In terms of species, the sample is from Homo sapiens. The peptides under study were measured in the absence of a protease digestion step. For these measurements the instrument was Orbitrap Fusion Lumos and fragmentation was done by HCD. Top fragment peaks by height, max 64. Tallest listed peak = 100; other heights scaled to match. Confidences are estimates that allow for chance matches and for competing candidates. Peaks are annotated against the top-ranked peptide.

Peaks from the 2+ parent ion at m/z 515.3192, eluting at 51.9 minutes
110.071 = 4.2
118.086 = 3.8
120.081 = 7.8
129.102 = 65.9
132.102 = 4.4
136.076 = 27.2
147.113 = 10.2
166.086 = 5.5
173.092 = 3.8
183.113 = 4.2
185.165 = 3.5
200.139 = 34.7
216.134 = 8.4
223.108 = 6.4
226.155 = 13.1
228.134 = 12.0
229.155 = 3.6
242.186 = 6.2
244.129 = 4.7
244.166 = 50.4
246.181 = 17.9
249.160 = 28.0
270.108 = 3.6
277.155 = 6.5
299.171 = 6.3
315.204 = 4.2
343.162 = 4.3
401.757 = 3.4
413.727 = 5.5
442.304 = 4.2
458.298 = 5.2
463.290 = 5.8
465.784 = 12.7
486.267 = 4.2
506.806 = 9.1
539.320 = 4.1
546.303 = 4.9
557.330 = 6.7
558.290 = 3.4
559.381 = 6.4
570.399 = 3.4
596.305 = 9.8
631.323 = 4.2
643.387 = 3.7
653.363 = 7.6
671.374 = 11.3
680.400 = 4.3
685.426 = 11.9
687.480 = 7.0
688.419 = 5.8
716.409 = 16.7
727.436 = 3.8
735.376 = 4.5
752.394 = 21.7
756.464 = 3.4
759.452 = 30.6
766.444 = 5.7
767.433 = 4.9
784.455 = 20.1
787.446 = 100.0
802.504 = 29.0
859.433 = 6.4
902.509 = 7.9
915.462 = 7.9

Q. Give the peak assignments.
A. 118.086 (y1 +V), 246.181 (y2 +K), 559.381 (y5 +SIL), 687.480 (y6 +K), 802.504 (y7 +D), 401.757 (y7²⁺), 458.298 (y8²⁺ +L), 228.134 (b2 +NL), 343.162 (b3 +D), 558.290 (b5 +KS), 671.374 (b6 +I), 784.455 (b7 +L), 229.155 (y2-NH3), 653.363 (b6-H2O), 766.444 (b7-H2O), 767.433 (b7-NH3), 200.139 (a2), 756.464 (a7), 506.806 (precursor-NH3²⁺), 442.304 (internal KSIL)

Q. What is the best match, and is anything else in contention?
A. NLDKSILKV, probability 0.99

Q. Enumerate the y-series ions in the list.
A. y1, y2, y5, y6, y7 and y8.

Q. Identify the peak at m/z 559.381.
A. m/z 559.381 = y5; the last 5 residues (SILKV), charge 1+.

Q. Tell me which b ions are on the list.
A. b2, b3, b5, b6 and b7.

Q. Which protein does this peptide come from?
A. ATP-dependent RNA helicase DHX29 (DHX29, Q7Z478), residues 80 to 88.